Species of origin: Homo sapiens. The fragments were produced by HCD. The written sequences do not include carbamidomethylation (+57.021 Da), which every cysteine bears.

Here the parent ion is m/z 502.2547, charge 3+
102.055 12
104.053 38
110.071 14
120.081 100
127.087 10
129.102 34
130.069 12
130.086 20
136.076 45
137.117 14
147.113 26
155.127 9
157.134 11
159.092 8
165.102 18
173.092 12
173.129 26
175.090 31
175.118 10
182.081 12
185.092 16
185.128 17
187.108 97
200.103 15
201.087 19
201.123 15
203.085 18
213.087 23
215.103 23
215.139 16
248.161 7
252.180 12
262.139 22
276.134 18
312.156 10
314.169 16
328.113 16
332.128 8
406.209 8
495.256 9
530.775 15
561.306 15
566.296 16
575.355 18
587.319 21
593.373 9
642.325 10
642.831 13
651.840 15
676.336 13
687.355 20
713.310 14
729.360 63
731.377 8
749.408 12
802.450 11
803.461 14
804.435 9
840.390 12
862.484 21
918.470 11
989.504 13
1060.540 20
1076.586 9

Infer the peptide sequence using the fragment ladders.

The neutral mass calculated from the precursor m/z 502.2547 and charge 3+ is 1503.742 Da.

Series: y; read from: C-terminus; start: water plus a proton (19.018):
y1 147.113: +128.095 = K
y2 262.139: +115.026 = D
y4 561.306: +299.167 = a gap consistent with L/I + W
y5 676.336: +115.030 = D
y6 804.435: +128.099 = K
y7 918.470: +114.035 = N
y8 989.504: +71.034 = A
y9 1060.540: +71.036 = A
Going from the last y ion to the whole peptide (MH+): 444.21 = unidentified residues

Stepping through the b ions from the N-terminus, beginning from a proton (1.007):
b2 203.085: +202.078 = a gap consistent with A + M, or D + S, or T + T
b3 332.128: +129.043 = E

Across the two ladders, b 332.128 to the complement of y 1060.540: 113.09 = L/I

These singly charged ions give only part of the sequence: (202.078 Da)ELAANKD(299.167 Da)DK. Mass does not tell L from I, so L stands for either.

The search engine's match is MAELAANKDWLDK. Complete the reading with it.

202.078 Da is MA, whose residues add up to 202.078.
299.167 Da is WL, whose residues add up to 299.163.
Calculated mass 1503.739 Da; observed 1503.742 Da.

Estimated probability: 99%
Fragment ions: 147.113 (y1), 262.139 (y2), 561.306 (y4), 676.336 (y5), 804.435 (y6), 918.470 (y7), 989.504 (y8), 495.256 (y8++), 1060.540 (y9), 530.775 (y9++), 587.319 (y10++), 651.840 (y11++), 687.355 (y12++), 203.085 (b2), 332.128 (b3), 129.102 (y1-H2O), 130.086 (y1-NH3), 642.831 (y11-H2O++), 406.209 (b8-H2O++), 175.090 (a2), 314.169 (internal-AEL), 102.055 (immonium E), 104.053 (immonium M), 159.092 (immonium W)